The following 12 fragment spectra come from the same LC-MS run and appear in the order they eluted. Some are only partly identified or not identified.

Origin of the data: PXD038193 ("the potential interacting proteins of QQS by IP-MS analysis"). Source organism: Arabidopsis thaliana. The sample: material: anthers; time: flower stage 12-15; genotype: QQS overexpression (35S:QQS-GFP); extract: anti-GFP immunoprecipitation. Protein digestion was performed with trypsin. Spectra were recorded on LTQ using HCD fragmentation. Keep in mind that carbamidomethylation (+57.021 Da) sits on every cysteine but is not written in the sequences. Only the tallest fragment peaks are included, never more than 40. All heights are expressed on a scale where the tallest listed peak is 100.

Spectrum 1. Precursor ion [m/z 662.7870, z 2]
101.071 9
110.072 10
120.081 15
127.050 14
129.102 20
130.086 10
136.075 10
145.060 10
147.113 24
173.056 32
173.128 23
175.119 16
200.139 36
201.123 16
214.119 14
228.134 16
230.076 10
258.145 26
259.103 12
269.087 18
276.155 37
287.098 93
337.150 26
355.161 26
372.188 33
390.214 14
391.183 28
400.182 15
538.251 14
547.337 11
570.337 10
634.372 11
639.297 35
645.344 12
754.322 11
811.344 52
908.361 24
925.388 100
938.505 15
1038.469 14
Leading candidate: GDNINGDTFDEK
Conf.: 0.99
Elemental formula: C54H81N15O24
Precursor mass error: +1.2 ppm
Bonds covered: 10 of 11
Observed mass: 1323.559 Da
Matched peaks: 925.388 = y8, 287.098 = b3, 811.344 = y7, 276.155 = y2, 200.139 = int NI-CO, 639.297 = y5, 372.188 = a4, 173.056 = b2, 391.183 = y3, 258.145 = y2-H2O, 147.113 = y1, 908.361 = y8-NH3, 129.102 = y1-H2O, 269.087 = b3-H2O, 228.134 = int NI, 120.081 = imm. F, 400.182 = b4, 538.251 = y4, 1038.469 = y9, 259.103 = a3, 754.322 = y6, 130.086 = y1-NH3, 230.076 = int DN, 145.060 = a2

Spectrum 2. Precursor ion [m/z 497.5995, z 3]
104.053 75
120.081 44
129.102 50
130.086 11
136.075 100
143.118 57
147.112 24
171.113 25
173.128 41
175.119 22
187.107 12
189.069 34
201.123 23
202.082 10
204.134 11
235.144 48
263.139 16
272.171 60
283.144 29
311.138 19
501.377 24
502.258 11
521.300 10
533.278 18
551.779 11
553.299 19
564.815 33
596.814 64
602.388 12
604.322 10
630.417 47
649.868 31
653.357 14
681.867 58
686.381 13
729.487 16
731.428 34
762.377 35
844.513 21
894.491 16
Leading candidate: AVTVETKPFDVER
Conf.: 0.70
Observed mass: 1489.777 Da
Matched peaks: 143.118 = a2, 120.081 = imm. F, 762.377 = y6, 171.113 = b2, 175.119 = y1, 551.779 = y9-H2O^2

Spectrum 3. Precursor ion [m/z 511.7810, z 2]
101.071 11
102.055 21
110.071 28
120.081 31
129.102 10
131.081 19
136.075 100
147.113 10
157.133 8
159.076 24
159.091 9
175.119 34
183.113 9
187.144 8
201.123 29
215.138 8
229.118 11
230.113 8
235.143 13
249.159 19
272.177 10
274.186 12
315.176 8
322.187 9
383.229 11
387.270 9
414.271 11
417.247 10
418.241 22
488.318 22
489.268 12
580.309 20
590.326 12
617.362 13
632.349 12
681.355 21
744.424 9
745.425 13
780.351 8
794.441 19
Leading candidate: EVLTYIER
Conf.: 0.99
Elemental formula: C46H75N11O15
Precursor mass error: +3.0 ppm
Bonds covered: 5 of 7
Observed mass: 1021.547 Da
Matched peaks: 136.075 = imm. Y, 175.119 = y1, 201.123 = a2, 681.355 = y5, 102.055 = a1, 580.309 = y4, 794.441 = y6, 229.118 = b2, 417.247 = y3

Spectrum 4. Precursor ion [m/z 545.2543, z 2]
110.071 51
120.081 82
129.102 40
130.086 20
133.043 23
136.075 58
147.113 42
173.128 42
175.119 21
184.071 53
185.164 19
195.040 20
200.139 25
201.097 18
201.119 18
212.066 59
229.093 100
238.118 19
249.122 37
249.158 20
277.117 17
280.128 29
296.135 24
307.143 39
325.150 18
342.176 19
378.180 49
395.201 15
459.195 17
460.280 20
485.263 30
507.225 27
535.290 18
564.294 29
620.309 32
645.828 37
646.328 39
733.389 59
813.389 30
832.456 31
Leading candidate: FEDYFVNR
Conf.: 0.90
Elemental formula: C51H68N12O15
Precursor mass error: +1.2 ppm
Bonds covered: 3 of 7
Observed mass: 1088.494 Da
Matched peaks: 120.081 = imm. F, 136.075 = imm. Y, 249.122 = a2, 813.389 = y6, 175.119 = y1, 535.290 = y4, 277.117 = b2
Further peaks fit a co-eluting peptide: NNIYGTHVLLEACK (3+, m/z 544.61): 147.113 = y1, 229.093 = b2, 307.143 = y2, 342.176 = b3, 378.180 = y3, 507.225 = y4, 620.309 = y5, 733.389 = y6, 832.456 = y7

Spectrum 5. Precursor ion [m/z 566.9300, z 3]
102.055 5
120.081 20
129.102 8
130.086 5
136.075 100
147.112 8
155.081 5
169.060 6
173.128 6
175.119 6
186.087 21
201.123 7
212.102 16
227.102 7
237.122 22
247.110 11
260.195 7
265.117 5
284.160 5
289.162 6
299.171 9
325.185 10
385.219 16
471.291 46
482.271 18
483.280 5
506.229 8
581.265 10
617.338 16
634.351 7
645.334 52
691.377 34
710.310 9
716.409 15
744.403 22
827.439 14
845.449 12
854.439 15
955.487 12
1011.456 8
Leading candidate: GQIYPEPGFEYENR
Conf.: 0.99
Elemental formula: C77H107N19O25
Precursor mass error: -0.2 ppm
Bonds covered: 7 of 13
Source protein: Delta(24)-sterol reductase (DIM, Q39085)
Position in protein: 432-445
Observed mass: 1697.768 Da
Matched peaks: 136.075 = imm. Y, 186.087 = b2, 120.081 = imm. F, 581.265 = y4, 710.310 = y5, 299.171 = b3, 1011.456 = y8, 506.229 = y8^2, 169.060 = b2-NH3, 175.119 = y1, 289.162 = y2, 102.055 = imm. E
Further peaks fit a co-eluting peptide: RVEPYVTYGYPNLK (3+, m/z 566.97): 147.112 = y1, 260.195 = y2, 385.219 = b3, 471.291 = y4, 482.271 = b4, 634.351 = y5, 645.334 = b5, 691.377 = y6, 744.403 = b6, 845.449 = b7, 854.439 = y7, 955.487 = y8

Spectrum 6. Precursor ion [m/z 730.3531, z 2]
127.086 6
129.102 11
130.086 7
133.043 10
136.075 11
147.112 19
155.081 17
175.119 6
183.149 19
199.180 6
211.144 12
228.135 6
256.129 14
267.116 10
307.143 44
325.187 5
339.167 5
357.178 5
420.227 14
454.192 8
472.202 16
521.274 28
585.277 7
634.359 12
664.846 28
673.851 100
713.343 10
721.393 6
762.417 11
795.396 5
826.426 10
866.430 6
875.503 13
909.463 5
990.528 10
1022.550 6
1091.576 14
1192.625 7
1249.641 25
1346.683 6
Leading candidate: MYEGLASTVAFDR
Conf.: 0.80
Observed mass: 1458.692 Da
Matched peaks: 136.075 = imm. Y, 267.116 = a2, 866.430 = y8, 175.119 = y1, 795.396 = y7
Further peaks fit a co-eluting peptide: IPGTTDLQITLCK (2+, m/z 730.40): 147.112 = y1, 211.144 = b2, 307.143 = y2, 420.227 = y3, 521.274 = y4, 634.359 = y5, 762.417 = y6, 826.426 = b8, 875.503 = y7, 990.528 = y8, 1091.576 = y9, 1192.625 = y10, 1249.641 = y11

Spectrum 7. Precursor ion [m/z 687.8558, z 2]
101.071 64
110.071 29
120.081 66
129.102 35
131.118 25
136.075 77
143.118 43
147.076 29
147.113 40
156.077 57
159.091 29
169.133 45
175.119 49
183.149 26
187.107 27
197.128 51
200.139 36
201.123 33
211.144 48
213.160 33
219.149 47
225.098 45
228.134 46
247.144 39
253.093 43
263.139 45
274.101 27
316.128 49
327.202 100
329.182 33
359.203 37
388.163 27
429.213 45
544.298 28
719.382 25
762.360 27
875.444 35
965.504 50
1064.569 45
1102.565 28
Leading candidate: GLQEDLNFVSPR
Conf.: 0.90
Elemental formula: C60H95N17O20
Precursor mass error: +2.3 ppm
Bonds covered: 3 of 11
Observed mass: 1373.697 Da
Matched peaks: 120.081 = imm. F, 101.071 = imm. Q, 175.119 = y1, 143.118 = a2, 359.203 = y3, 719.382 = y6

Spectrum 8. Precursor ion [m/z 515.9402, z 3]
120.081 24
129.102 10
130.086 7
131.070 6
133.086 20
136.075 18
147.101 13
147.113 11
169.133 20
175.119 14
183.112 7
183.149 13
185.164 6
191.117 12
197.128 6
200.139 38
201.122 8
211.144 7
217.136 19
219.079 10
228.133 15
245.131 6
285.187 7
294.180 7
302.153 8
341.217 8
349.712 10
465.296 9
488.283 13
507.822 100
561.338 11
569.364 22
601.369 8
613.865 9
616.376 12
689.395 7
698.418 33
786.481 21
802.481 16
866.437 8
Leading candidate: AFSSCPVVPLAIER
Conf.: 0.90
Elemental formula: C69H112N18O20S
Precursor mass error: -2.2 ppm
Bonds covered: 4 of 13
Observed mass: 1544.799 Da
Matched peaks: 698.418 = y6, 120.081 = imm. F, 175.119 = y1, 488.283 = y4, 191.117 = a2, 349.712 = y6^2, 601.369 = y5

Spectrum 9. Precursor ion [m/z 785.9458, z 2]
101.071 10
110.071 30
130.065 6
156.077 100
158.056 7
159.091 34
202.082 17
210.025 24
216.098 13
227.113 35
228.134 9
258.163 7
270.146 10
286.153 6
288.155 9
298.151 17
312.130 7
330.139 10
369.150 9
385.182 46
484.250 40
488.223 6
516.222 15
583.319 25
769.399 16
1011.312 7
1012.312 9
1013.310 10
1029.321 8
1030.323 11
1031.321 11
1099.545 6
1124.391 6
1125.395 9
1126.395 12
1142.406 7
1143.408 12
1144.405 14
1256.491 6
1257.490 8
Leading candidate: SSIIFGPQTVSPLPK
Conf.: 0.45
Also possible: NPRRIFEGEALLR - 0.15
Observed mass: 1569.877 Da
Matched peaks, assuming the first: 101.071 = imm. Q, 270.146 = b3-H2O, 288.155 = b3

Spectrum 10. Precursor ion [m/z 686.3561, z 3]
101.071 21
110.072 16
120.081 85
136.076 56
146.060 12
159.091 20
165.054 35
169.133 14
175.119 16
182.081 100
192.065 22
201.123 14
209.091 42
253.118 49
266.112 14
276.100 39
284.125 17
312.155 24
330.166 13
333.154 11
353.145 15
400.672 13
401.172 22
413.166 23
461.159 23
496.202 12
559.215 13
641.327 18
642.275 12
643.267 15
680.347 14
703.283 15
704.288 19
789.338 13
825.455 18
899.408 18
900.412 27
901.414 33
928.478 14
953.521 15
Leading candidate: QGFQDLGASSLQSAHELLR
Conf.: 0.60
Observed mass: 2056.046 Da
Matched peaks: 120.081 = imm. F, 101.071 = a1, 825.455 = y7, 175.119 = y1, 110.072 = imm. H, 953.521 = y8, 680.347 = parent-H2O^3, 559.215 = b5-NH3, 333.154 = b3

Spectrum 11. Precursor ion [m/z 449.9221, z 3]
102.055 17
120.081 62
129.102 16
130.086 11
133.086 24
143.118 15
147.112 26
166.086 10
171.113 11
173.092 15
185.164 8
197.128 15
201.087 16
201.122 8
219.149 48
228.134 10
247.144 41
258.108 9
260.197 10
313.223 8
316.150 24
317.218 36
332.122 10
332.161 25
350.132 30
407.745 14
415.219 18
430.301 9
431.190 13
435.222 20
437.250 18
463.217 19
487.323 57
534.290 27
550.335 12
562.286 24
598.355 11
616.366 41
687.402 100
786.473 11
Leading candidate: VFSDIVAEGLGIK
Conf.: 0.99
Elemental formula: C62H102N14O19
Precursor mass error: -0.1 ppm
Bonds covered: 9 of 12
Observed mass: 1346.744 Da
Matched peaks: 687.402 = y7, 120.081 = imm. F, 487.323 = y5, 219.149 = a2, 616.366 = y6, 247.144 = b2, 317.218 = y3, 350.132 = int FSD, 534.290 = a5, 147.112 = y1, 562.286 = b5, 316.150 = int SDI, 463.217 = int FSDI, 415.219 = int SDIV, 102.055 = imm. E, 201.087 = int AE, 129.102 = y1-H2O, 143.118 = int VA-CO, 173.092 = int AE-CO, 431.190 = b4-H2O, 130.086 = y1-NH3, 598.355 = y6-H2O, 786.473 = y8, 171.113 = int VA, 228.134 = int GLG, 332.122 = int FSD-H2O, 260.197 = y2, 258.108 = int AEG, 430.301 = y4

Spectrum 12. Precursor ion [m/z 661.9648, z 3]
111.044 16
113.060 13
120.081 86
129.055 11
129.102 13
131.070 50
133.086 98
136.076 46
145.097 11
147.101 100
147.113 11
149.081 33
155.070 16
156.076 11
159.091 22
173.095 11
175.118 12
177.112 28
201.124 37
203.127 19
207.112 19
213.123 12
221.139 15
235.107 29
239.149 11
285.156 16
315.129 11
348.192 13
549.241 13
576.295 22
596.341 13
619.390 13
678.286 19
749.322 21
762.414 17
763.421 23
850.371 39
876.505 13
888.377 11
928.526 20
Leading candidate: YAIYDFDFVTAENCQK
Conf.: 0.99
Elemental formula: C90H126N20O29S
Precursor mass error: +0.3 ppm
Bonds covered: 8 of 15
Observed mass: 1982.873 Da
Matched peaks: 120.081 = imm. F, 136.076 = imm. Y, 850.371 = y7, 235.107 = b2, 749.322 = y6, 207.112 = a2, 678.286 = y5, 348.192 = b3, 549.241 = y4, 129.102 = y1-H2O, 147.113 = y1, 888.377 = b7, 315.129 = int AEN